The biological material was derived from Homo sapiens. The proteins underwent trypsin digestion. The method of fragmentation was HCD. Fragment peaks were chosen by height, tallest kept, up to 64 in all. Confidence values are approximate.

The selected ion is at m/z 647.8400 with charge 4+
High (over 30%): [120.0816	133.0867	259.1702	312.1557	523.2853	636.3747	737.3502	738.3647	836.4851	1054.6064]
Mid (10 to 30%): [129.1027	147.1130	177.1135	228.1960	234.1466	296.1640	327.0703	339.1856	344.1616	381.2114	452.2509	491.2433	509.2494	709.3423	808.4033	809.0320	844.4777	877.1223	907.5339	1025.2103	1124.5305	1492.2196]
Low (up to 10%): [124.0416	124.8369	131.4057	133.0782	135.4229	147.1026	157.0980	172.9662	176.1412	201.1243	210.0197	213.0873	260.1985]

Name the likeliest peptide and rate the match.
(+43.01)-GIHSAIDASQTPDVVFASILAAFSK (99%)

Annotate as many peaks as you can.
immonium F	120.0816
y1-H2O+	129.1027
y1+	147.1130
int. SI	201.1243
int. PD	213.0873
y2+	234.1466
int. PDV	312.1557
y3+	381.2114
y4+	452.2509
b5-H2O+	491.2433
b5+	509.2494
y5+	523.2853
y6+	636.3747
b14-H2O++	709.3423
b7+	737.3502
b8+	808.4033
y8+	836.4851
y9+	907.5339
y10+	1054.6064
b11+	1124.5305

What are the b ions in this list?
b5, b7, b8 and b11.

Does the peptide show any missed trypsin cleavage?
No missed sites.

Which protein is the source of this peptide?
Adenylate kinase 2, mitochondrial (AK2, P54819), residues 205 to 229.

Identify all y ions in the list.
y1, y2, y3, y4, y5, y6, y8, y9 and y10.